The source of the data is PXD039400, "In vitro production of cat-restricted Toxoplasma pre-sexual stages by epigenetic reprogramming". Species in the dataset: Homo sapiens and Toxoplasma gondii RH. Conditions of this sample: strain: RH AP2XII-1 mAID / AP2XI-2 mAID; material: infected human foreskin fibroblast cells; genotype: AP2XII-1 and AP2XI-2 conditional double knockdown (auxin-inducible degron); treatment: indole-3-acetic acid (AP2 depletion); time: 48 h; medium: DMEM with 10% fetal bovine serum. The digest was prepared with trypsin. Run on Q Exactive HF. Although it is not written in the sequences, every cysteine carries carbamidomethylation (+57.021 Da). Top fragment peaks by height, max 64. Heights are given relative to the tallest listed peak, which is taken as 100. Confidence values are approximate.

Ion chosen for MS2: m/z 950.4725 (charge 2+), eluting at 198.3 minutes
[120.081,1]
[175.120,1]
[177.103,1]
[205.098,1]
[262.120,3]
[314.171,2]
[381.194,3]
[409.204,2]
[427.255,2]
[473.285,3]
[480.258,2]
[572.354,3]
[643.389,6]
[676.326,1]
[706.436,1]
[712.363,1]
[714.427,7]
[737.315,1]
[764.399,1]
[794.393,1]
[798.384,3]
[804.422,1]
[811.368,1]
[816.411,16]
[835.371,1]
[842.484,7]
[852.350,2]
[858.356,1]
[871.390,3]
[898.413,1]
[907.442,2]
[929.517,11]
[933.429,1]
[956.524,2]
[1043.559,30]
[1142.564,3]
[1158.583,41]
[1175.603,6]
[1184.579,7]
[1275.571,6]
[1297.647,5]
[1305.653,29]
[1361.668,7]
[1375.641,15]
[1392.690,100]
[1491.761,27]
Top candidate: GFGFVSFDNSQAAVNAIR
Posterior probability: 0.99
PTMs: none | Elemental formula: C85H126N24O26 | Theoretical neutral mass: 1898.9275 Da | Precursor error: +1.5 ppm | Matched intensity: 73% | Backbone bonds with an ion: 14 of 17 | Taxon: Toxoplasma gondii | Observed mass: 1898.930 Da | Order taken from the database: G1-F2, N15-I17
Peak assignments:
y1: 175.120
y4: 473.285
y5: 572.354
y6: 643.389
y7: 714.427
y8: 842.484
y9: 929.517
y10: 1043.559
y11: 1158.583
y12: 1305.653
y13: 1392.690
y14: 1491.761
b2: 205.098
b3: 262.120
a2: 177.103
immonium F: 120.081
Likely interfering peptide: ELAILLGM[+15.9949]LDPAEKDEK (2+), giving b3 314.171, b4 427.255, y7 816.411, y12 1361.668